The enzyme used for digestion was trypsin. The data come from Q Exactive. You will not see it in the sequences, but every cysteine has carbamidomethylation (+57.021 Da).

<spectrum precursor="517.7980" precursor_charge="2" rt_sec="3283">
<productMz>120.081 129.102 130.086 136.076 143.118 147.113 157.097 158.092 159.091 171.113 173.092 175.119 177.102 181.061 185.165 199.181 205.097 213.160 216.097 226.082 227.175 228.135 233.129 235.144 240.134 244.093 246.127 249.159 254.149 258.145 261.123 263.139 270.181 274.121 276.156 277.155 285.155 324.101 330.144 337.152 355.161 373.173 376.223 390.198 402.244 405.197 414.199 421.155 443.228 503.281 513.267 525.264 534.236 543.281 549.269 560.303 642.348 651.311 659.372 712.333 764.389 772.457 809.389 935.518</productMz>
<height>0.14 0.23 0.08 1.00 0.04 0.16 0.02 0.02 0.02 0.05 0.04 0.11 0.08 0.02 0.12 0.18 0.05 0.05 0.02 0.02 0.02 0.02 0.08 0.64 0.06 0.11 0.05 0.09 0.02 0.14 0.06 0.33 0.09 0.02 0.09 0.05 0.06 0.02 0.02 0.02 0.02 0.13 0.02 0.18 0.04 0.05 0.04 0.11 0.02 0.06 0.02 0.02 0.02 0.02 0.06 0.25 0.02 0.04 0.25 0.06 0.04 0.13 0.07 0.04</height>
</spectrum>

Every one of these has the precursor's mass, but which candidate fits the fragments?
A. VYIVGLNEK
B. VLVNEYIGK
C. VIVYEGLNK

Option: A; peptide: VYIVGLNEK.

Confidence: very high
Fragment matches: 147.113 y1 | 276.156 y2 | 390.198 y3 | 503.281 y4 | 560.303 y5 | 659.372 y6 | 772.457 y7 | 935.518 y8 | 263.139 b2 | 376.223 b3 | 129.102 y1-18 | 130.086 y1-17 | 258.145 y2-18 | 373.173 y3-17 | 543.281 y5-17 | 642.348 y6-17 | 235.144 a2 | 143.118 int GL-28 | 157.097 int VG | 171.113 int GL | 185.165 int IV-28 | 213.160 int IV | 216.097 int NE-28 | 226.082 int NE-18 | 228.135 int LN | 244.093 int NE | 249.159 int YI-28 | 270.181 int IVG | 277.155 int YI | 285.155 int GLN | 414.199 int GLNE | 136.076 imm Y